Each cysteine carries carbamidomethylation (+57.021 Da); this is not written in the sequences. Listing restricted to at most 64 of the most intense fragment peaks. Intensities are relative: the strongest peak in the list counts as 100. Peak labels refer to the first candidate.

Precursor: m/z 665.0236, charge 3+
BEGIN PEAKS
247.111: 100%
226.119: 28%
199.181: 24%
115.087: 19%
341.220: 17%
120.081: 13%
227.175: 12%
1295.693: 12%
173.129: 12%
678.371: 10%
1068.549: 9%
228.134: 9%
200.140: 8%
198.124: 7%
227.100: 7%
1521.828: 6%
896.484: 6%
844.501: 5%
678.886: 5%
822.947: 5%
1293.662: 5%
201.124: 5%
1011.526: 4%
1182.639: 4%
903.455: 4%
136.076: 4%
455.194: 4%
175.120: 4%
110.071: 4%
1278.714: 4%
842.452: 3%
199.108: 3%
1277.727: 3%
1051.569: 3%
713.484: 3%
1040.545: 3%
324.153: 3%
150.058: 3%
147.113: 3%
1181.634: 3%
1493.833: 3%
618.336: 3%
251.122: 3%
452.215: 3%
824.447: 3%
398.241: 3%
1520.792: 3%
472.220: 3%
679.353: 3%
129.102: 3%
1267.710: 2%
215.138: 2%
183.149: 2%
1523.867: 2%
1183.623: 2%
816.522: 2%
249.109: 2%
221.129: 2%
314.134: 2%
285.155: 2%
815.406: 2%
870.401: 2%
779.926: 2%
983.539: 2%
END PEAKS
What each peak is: 247.11 (y2) | 226.12 (PQ internal) | 199.18 (a2) | 341.22 (b3) | 227.18 (b2) | 173.13 (LS-CO internal) | 228.13 (IN internal) | 200.14 (IN-CO internal) | 198.12 (PQ-CO internal) | 1521.83 (b15) | 844.50 (b8) | 201.12 (LS internal) | 455.19 (y4-NH3) | 110.07 (immonium H) | 1278.71 (b13-NH3) | 1277.73 (b13-H2O) | 324.15 (PEP internal) | 150.06 (y1) | 452.22 (PEPQ internal) | 398.24 (INLG internal) | 472.22 (y4) | 314.13 (SPE internal) | 285.16 (NLG internal)
Interpretation: IINLGPVHPGPLSPEPQPM
Estimated confidence: 0.90
Modified residues: none
Elemental formula: C91H145N23O25S
Theoretical neutral mass: 1992.0503 Da
Precursor error: -0.7 ppm
Share of listed intensity explained: 60%
Backbone bonds with an ion: 6 of 18
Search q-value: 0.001
Taxon: Homo sapiens
Precursor neutral mass: 1992.049 Da
Cleavage: one end was not made by the enzyme
Order not fixed by the main ion series: L4-H8, P9-E15, P16-Q17

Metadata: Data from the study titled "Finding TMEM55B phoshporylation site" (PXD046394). Organism: Homo sapiens. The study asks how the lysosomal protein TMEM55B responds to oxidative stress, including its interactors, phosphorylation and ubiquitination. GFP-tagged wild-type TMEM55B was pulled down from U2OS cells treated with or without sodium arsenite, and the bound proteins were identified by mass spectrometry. Experimental condition: strain: U2OS; material: cells; genotype: TMEM55B wild type-GFP expression (adenovirus); extract: GFP pull-down, gel band, chymotrypsin digest. Recorded with HCD fragmentation (instrument: Orbitrap Fusion Lumos).